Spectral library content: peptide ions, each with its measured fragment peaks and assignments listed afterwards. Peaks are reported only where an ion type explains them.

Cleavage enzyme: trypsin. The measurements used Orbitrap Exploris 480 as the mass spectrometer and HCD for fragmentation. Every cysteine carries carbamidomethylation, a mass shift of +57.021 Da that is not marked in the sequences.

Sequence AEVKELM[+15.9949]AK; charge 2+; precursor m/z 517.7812
102.05(13) imm. E
129.10(100) y1-H2O
130.09(15) y1-NH3
147.11(22) y1
173.09(47) a2
200.14(5) y2-H2O
201.09(78) b2
201.13(4) y2-NH3
218.15(13) y2
228.17(14) int(VK)
272.16(3) a3
300.15(7) b3
359.69(3) y6-NH3^2+
365.19(8) y3
368.21(19) y6^2+
385.74(14) y7-CH4SO^2+
408.74(4) y7-H2O^2+
417.74(59) y7^2+
473.26(17) y8-H2O^2+
478.27(14) y4
482.26(12) y8^2+
485.79(71) parent-CH4SO^2+
508.78(7) parent-H2O^2+
543.31(13) y5-CH4SO
557.29(6) b5
589.30(8) y5-H2O
607.31(50) y5
670.38(5) b6
671.41(20) y6-CH4SO
735.41(52) y6
770.47(20) y7-CH4SO
834.47(34) y7
888.45(5) b8
Confidence in the match: 0.99

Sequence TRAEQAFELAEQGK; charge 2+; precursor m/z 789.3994
101.07(16) imm. Q
129.10(62) y1-H2O
130.09(15) y1-NH3
147.11(38) y1
186.12(13) y2-H2O
204.13(71) y2
314.18(23) y3-H2O
315.16(27) y3-NH3
332.19(45) y3
443.22(16) y4-H2O
458.23(15) b4
461.23(33) y4
467.22(21) b8^2+
523.77(16) b9^2+
532.27(35) y5
559.28(14) b10^2+
586.29(12) b5
645.35(20) y6
657.33(15) b6
774.40(12) y7
780.40(40) parent-H2O^2+
780.89(69) parent-NH3^2+
804.40(24) b7
933.44(69) b8
992.51(12) y9
1046.53(53) b9
1117.56(60) b10
1120.56(11) y10
1218.61(16) a11
1246.61(100) b11
1249.60(10) y11
1346.67(12) a12
1374.67(49) b12
1431.70(26) b13
Confidence in the match: 0.99

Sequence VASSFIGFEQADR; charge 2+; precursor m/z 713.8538
101.07(14) imm. Q
120.08(15) imm. F
143.12(28) a2
171.11(59) b2
175.12(34) y1
258.14(14) b3
618.28(11) y5
765.35(15) y6
822.37(100) y7
935.46(49) y8
1082.53(18) y9
1256.59(22) y11
Confidence in the match: 0.99

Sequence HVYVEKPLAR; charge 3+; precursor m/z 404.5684
102.05(13) imm. E
110.07(38) imm. H
136.08(80) imm. Y
175.12(25) y1
209.14(26) a2
228.65(41) y4^2+
237.14(32) b2
246.15(12) y2
359.24(14) y3
382.18(12) b3-H2O
400.20(18) b3
456.29(100) y4
488.29(13) y8^2+
499.27(19) b4
584.39(6) y5
628.31(20) b5
Confidence in the match: 0.99

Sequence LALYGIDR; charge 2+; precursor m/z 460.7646
112.09(2) imm. R-NH3
136.08(19) imm. Y
157.13(58) a2
175.12(31) y1
185.13(73) b2
229.12(5) int(ID)
249.16(20) int(LY-CO)
273.12(4) y2-NH3
277.15(6) int(LY)
286.14(3) int(GID)
290.15(2) y2
298.21(12) b3
312.16(5) y5^2+
348.19(2) int(ALY)
368.70(3) y6^2+
403.23(4) y3
443.22(4) y4-NH3
606.28(4) y5-NH3
623.31(100) y5
736.40(92) y6
807.44(43) y7
Confidence in the match: 0.98